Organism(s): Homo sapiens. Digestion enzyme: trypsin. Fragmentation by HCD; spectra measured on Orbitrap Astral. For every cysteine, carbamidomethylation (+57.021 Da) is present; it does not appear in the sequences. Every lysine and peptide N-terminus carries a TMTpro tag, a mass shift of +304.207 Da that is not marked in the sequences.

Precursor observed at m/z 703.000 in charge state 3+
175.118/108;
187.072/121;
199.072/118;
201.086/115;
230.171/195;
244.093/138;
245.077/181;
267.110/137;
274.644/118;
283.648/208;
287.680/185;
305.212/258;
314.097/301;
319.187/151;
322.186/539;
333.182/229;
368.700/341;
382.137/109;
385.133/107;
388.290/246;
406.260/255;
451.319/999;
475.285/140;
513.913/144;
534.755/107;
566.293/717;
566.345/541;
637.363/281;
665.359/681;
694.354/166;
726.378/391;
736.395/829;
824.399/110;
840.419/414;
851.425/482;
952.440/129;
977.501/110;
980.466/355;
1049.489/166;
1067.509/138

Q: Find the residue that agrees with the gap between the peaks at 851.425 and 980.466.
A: The two peaks differ by 129.041; this matches glutamate (E), residue mass 129.043.

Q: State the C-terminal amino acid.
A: K = lysine.

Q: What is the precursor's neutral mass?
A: 2105.978 Da, the result of (m/z minus 1.00728) times 3.

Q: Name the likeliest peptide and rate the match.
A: TCVADESAENCDK
Posterior probability: 99%

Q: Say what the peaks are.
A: [(451.319, "y1"), (736.395, "b4"), (566.293, "b2"), (665.359, "b3"), (566.345, "y2"), (851.425, "b5"), (840.419, "y4"), (726.378, "y3"), (980.466, "b6"), (637.363, "a3"), (305.212, "tag ion"), (406.260, "b1"), (245.077, "internal DE"), (1049.489, "b7-H2O"), (244.093, "internal EN"), (1067.509, "b7"), (952.440, "y5-NH3"), (187.072, "internal AD"), (201.086, "internal AE")]

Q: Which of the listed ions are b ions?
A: b1, b2, b3, b4, b5, b6 and b7.

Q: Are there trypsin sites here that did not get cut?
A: Zero missed sites.

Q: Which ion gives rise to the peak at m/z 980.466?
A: m/z 980.466 = b6; the first 6 residues (TCVADE), charge 1+.

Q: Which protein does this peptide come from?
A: Albumin (ALB, P02768), residues 76 to 88.